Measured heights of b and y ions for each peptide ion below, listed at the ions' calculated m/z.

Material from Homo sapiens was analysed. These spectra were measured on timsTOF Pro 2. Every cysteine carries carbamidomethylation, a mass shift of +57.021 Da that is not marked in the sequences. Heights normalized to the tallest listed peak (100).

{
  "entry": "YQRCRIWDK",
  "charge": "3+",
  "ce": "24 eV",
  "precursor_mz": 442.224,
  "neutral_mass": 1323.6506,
  "peaks": [[382.685, 71, "b5++"], [439.221, 100, "y6++"], [532.266, 82, "b7++"], [581.301, 82, "y8++"], [589.780, 75, "b8++"], [608.261, 52, "b4+"], [877.446, 52, "b6+"]]
}

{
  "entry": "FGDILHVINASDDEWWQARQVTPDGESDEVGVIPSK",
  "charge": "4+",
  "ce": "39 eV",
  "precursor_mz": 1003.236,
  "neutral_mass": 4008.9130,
  "peaks": [[331.198, 68, "y3+"], [444.282, 79, "y4+"], [472.258, 92, "y9++"], [515.774, 50, "y10++"], [543.350, 81, "y5+"], [600.372, 45, "y6+"], [699.338, 96, "b13++"], [699.440, 86, "y7+"], [714.846, 63, "y14++"], [763.860, 88, "b14++"], [765.370, 66, "y15++"], [782.420, 50, "b7+"], [828.483, 48, "y8+"], [943.509, 55, "y9+"], [956.984, 35, "y18++"], [992.503, 35, "y19++"], [1030.542, 38, "y10+"], [1056.532, 57, "y20++"], [1127.537, 51, "b19++"], [1159.584, 41, "y11+"], [1191.567, 41, "b20++"], [1216.606, 43, "y12+"], [1241.101, 26, "b21++"], [1242.611, 100, "y22++"], [1291.625, 46, "b22++"], [1397.665, 6, "b24++"], [1428.685, 8, "y14+"], [1526.712, 6, "b14+"]]
}

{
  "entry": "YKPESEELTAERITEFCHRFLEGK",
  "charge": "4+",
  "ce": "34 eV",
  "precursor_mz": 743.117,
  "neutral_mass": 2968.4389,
  "peaks": [[292.166, 74, "b2+"], [597.298, 36, "y9++"], [717.349, 25, "b12++"], [846.936, 76, "y13++"], [1046.520, 35, "y8+"], [1054.041, 100, "y17++"], [1226.600, 51, "y20++"]]
}

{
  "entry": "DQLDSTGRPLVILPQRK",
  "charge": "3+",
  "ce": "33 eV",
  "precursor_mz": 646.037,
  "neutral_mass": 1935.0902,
  "peaks": [[244.093, 60, "b2+"], [264.666, 51, "y4++"], [528.325, 60, "y4+"], [559.236, 63, "b5+"], [591.809, 72, "b11++"], [638.914, 100, "y11++"], [641.409, 42, "y5+"], [648.351, 88, "b12++"], [689.438, 67, "y12++"], [732.954, 38, "y13++"], [753.420, 56, "b14++"], [754.493, 37, "y6+"], [790.468, 49, "y14++"], [847.010, 43, "y15++"], [853.562, 60, "y7+"], [873.406, 27, "b8+"], [1083.543, 34, "b10+"]]
}

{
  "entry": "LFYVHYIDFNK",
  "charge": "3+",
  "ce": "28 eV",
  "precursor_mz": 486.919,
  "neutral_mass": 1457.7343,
  "peaks": [[400.203, 93, "y6++"], [408.224, 66, "y3+"], [412.211, 97, "b6++"], [468.732, 32, "y7++"], [468.753, 100, "b7++"], [518.267, 93, "y8++"], [523.251, 70, "y4+"], [526.266, 43, "b8++"], [599.798, 76, "y9++"], [599.800, 92, "b9++"], [636.335, 58, "y5+"], [673.332, 76, "y10++"], [799.398, 46, "y6+"], [823.414, 42, "b6+"], [936.457, 55, "y7+"], [936.498, 41, "b7+"], [1035.526, 34, "y8+"]]
}

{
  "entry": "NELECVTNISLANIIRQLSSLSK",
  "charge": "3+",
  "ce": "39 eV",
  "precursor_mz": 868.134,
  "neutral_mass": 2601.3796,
  "peaks": [[244.093, 68, "b2+"], [357.177, 28, "b3+"], [434.261, 28, "y4+"], [486.219, 100, "b4+"], [521.293, 34, "y5+"], [646.250, 46, "b5+"], [665.396, 36, "y12++"], [745.319, 29, "b6+"], [765.454, 69, "y14++"], [821.996, 50, "y15++"], [879.018, 54, "y16++"], [929.541, 40, "y17++"], [960.409, 49, "b8+"], [979.076, 42, "y18++"], [1059.091, 72, "y19++"], [1123.612, 59, "y20++"], [1180.154, 47, "y21++"]]
}

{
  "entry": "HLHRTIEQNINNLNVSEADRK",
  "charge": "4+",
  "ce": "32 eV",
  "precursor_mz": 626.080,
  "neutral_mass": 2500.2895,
  "peaks": [[251.150, 25, "b2+"], [303.214, 45, "y2+"], [353.180, 20, "y6++"], [402.714, 26, "y7++"], [418.241, 15, "y3+"], [444.246, 29, "b7++"], [459.736, 27, "y8++"], [489.278, 20, "y4+"], [508.275, 48, "b8++"], [516.278, 35, "y9++"], [565.297, 69, "b9++"], [618.321, 17, "y5+"], [621.839, 44, "b10++"], [630.321, 23, "y11++"], [678.860, 45, "b11++"], [705.353, 61, "y6+"], [735.882, 100, "b12++"], [758.442, 16, "b6+"], [792.424, 38, "b13++"], [804.421, 46, "y7+"], [849.445, 36, "b14++"], [872.435, 40, "y15++"], [898.979, 38, "b15++"], [918.464, 18, "y8+"], [1015.543, 8, "b8+"], [1031.548, 11, "y9+"], [1042.535, 11, "b18++"], [1129.586, 14, "b9+"], [1242.670, 18, "b10+"]]
}